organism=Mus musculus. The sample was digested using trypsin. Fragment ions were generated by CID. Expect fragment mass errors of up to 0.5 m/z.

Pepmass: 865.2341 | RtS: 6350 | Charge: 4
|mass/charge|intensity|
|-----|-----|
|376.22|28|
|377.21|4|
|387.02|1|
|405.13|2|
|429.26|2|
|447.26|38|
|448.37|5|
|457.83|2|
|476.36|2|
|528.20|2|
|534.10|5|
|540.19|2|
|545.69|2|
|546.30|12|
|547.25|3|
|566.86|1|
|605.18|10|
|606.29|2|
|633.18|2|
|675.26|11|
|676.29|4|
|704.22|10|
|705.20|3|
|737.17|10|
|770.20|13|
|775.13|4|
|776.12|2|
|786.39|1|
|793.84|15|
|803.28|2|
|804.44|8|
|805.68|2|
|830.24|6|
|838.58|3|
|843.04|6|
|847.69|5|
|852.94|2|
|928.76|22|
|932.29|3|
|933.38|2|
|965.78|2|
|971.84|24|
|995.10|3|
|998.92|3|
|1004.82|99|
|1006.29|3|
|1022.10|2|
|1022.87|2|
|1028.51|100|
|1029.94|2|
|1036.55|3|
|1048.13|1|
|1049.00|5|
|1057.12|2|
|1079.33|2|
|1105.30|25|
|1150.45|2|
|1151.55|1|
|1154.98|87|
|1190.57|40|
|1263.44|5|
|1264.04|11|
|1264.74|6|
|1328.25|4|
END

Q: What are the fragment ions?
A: y1 = 376.22, y2 = 447.26, y3 = 546.30, y5 = 804.44, y23^3 = 928.76, b17^2 = 1049.00, b18^2 = 1105.30, b19^2 = 1154.98, b20^2 = 1190.57, b21^2 = 1264.04, y4 or y16-H2O^3 = 675.26, y1 M+1 = 377.21, y2 M+1 = 448.37

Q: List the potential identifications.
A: [TMT6plex]-MITVVYGPDLVNISHLNLVAFQEEVAK[TMT6plex]
Probability correct: 99%
Next best: none in contention

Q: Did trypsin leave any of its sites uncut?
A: No.